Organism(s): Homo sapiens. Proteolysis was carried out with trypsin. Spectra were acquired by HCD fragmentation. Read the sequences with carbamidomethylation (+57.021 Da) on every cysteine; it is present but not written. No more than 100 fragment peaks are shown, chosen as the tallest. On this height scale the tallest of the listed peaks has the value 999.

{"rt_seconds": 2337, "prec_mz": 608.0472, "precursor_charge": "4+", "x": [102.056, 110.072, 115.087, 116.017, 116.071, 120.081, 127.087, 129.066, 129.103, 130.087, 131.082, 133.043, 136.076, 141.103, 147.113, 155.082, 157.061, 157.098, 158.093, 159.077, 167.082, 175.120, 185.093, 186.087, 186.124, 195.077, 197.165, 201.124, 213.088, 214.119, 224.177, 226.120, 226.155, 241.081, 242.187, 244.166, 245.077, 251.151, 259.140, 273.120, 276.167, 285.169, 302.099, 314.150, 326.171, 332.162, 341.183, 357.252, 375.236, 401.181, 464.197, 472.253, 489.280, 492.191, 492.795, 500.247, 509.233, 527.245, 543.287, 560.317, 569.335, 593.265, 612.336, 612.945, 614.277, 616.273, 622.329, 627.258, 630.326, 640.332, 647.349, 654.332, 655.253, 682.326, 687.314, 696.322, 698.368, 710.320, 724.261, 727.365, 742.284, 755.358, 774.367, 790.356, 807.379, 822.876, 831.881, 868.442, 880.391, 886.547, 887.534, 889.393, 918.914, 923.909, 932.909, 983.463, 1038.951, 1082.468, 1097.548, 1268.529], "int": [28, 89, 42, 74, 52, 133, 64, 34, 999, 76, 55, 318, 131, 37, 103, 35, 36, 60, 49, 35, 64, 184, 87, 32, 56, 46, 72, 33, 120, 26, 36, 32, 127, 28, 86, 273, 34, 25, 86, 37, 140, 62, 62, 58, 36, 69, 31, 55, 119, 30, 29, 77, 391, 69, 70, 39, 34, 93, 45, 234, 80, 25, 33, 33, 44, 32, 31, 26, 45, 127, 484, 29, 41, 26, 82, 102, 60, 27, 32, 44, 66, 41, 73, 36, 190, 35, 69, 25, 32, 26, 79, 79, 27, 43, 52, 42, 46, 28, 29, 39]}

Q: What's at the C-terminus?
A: It is arginine (R).

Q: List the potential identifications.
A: KIPSFCYSPKDEGLCSANVTR
Chance of being right: 99%
Next best: none

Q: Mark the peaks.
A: 102.056 Imm-E, 120.081 Imm-F, 133.043 Imm-C(cam), 136.076 Imm-Y, 158.093 y1-NH3, 175.120 y1, 224.177 b2-H2O, 242.187 b2, 259.140 y2-NH3, 273.120 int(SAN), 276.167 y2, 302.099 int(DEG), 314.150 int(PSF-H2O), 332.162 int(PSF), 341.183 int(PKD), 375.236 y3, 472.253 y4-NH3, 489.280 y4, 492.191 int(PSFC), 527.245 int(PKDEG), 543.287 y5-NH3, 560.317 y5, 630.326 y6-NH3, 640.332 int(PKDEGL), 647.349 y6, 655.253 int(PSFCY), 742.284 int(PSFCYS), 755.358 b13(2+), 790.356 y7-NH3, 807.379 y7, 983.463 b8